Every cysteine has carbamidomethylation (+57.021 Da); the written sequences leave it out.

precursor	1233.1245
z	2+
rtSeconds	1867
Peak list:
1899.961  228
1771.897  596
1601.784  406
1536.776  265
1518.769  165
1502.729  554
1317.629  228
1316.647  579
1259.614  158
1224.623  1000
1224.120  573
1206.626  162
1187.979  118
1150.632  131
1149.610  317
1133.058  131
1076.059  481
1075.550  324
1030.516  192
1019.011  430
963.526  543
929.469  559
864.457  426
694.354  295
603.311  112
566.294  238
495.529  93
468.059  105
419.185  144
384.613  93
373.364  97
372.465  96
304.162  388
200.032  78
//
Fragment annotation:
y2: 304.162
y3: 419.185
b5: 566.294
y5: 603.311
b6: 694.354
b8: 864.457
y8: 929.469
b9: 963.526
y18^2: 1019.011
y9: 1030.516
y19^2: 1075.550
y19^2 13C: 1076.059
y20^2: 1133.058
b10: 1149.610
b11: 1206.626
precursor-18^2: 1224.120
precursor-17^2: 1224.623
y11: 1259.614
y12: 1316.647
y13: 1502.729
b14-18: 1518.769
b14: 1536.776
y14: 1601.784
y16: 1771.897
y17: 1899.961
Suggested sequence: VTDLHQGIVWGTQTPQTAIDER, 99%
PTMs: none | Calculated mass: 2464.2347 Da | Precursor error: -0.1 ppm | Share of listed intensity explained: 90% | Bond coverage: 14 of 21 | Protein's organism: Ferrimicrobium acidiphilum

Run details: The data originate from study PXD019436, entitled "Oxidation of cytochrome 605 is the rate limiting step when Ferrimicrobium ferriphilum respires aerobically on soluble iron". The sample material stems from Ferrimicrobium acidiphilum DSM 19497. Conditions of this sample: strain: DSM 19497; material: cells. The proteins were cleaved with trypsin. Mass spectrometer Orbitrap Fusion, fragmentation HCD.